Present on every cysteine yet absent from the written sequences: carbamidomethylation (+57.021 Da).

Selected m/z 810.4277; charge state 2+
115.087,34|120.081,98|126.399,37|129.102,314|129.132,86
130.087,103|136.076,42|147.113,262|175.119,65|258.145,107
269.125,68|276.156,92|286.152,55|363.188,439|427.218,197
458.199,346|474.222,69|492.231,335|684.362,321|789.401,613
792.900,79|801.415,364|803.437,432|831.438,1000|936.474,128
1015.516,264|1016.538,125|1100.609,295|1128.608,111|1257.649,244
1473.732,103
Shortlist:
- ERGDLLFPSIESEK | 99%
PTMs: none; Formula: C71H114N18O25; Mass error: +12.7 ppm; Backbone bonds with an ion: 9 of 13; Species: Dictyostelium discoideum; Order not fixed by the main ion series: E1-R2, G3-D4, P8-S9
Marked peaks: 120.081 (imm(F)), 129.102 (y1-H2O), 130.087 (y1-NH3), 147.113 (y1), 258.145 (y2-H2O), 269.125 (b2-NH3), 276.156 (y2), 286.152 (b2), 363.188 (y3), 427.218 (internal-PSIE), 458.199 (b4), 474.222 (y4-H2O), 492.231 (y4), 789.401 (y7), 801.415 (precursor-H2O^2+), 803.437 (a7), 831.438 (b7), 936.474 (y8), 1015.516 (b9), 1100.609 (a10), 1128.608 (b10), 1257.649 (b11), 1473.732 (b13)

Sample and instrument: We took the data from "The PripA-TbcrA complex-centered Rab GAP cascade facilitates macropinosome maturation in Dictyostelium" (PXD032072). Sample source (organism): Dictyostelium discoideum. The protease here was trypsin. Instrument: Q Exactive (fragmentation by HCD).